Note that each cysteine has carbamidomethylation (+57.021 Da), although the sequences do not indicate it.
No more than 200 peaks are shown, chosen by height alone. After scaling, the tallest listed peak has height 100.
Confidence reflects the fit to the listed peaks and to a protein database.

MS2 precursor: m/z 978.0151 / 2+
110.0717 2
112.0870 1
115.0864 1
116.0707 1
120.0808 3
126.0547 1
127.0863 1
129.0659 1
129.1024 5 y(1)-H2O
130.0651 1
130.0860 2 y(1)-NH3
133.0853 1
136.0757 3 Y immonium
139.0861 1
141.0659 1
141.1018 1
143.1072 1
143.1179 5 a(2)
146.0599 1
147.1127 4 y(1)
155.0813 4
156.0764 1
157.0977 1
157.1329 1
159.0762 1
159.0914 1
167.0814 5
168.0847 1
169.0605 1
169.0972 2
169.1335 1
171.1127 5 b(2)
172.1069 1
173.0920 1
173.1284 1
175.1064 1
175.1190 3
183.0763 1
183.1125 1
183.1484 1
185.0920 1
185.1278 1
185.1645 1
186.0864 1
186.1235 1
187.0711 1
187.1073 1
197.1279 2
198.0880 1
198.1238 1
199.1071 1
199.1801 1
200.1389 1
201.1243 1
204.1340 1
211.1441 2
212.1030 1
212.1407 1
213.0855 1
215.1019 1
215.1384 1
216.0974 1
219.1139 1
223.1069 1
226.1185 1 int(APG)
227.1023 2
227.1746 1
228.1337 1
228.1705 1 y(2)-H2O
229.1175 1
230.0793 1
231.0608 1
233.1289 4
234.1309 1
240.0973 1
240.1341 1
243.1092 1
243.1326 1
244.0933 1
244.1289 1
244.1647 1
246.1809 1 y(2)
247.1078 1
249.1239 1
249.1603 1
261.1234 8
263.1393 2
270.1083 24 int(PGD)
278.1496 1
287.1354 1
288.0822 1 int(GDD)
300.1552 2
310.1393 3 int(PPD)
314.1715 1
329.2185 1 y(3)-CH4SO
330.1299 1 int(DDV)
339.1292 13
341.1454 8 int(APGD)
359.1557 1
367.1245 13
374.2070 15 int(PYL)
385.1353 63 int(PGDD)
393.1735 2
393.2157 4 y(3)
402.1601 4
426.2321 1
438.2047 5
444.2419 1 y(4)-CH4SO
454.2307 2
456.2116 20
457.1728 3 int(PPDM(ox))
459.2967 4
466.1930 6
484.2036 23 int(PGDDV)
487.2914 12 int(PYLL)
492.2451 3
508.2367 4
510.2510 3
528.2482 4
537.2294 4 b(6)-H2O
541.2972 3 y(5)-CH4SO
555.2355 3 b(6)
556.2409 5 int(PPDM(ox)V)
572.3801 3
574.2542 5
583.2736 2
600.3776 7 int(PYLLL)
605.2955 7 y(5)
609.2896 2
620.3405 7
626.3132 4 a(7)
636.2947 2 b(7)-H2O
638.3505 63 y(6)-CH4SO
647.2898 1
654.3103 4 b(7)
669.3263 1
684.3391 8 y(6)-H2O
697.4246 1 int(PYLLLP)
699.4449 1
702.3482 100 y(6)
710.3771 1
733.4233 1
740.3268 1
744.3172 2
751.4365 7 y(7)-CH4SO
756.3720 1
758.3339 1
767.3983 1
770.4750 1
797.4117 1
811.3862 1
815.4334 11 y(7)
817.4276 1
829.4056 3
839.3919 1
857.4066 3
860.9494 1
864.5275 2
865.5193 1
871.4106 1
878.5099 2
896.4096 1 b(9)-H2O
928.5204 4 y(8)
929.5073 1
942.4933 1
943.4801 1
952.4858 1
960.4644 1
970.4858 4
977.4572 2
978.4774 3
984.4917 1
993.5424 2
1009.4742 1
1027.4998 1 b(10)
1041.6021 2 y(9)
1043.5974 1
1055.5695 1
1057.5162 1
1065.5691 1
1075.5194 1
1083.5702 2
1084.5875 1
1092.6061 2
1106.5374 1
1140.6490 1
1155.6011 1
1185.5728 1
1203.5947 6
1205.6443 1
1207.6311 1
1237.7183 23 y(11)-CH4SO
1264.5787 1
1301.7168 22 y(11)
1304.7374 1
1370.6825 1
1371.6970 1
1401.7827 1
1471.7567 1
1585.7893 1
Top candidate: VAPGDDVPYLLLPPDM(ox)VK (99%)
Modifications: oxidation on M16 | Molecular formula: C90H143N19O27S | Calculated mass: 1954.0122 Da | Observed mass: 1954.016 Da | Residues the ladder does not order: V1-A2, P3-D6, P8-Y9, P14-D15

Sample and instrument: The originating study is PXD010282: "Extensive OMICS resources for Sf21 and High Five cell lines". The study covers Spodoptera frugiperda and Trichoplusia ni. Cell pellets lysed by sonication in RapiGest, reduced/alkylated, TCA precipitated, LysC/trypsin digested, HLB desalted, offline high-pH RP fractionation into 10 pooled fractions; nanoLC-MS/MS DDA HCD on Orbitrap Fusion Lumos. Digestion enzyme: trypsin. Peaks come from MaxQuant's processed lists, in which most multiply charged fragments are given as 1+.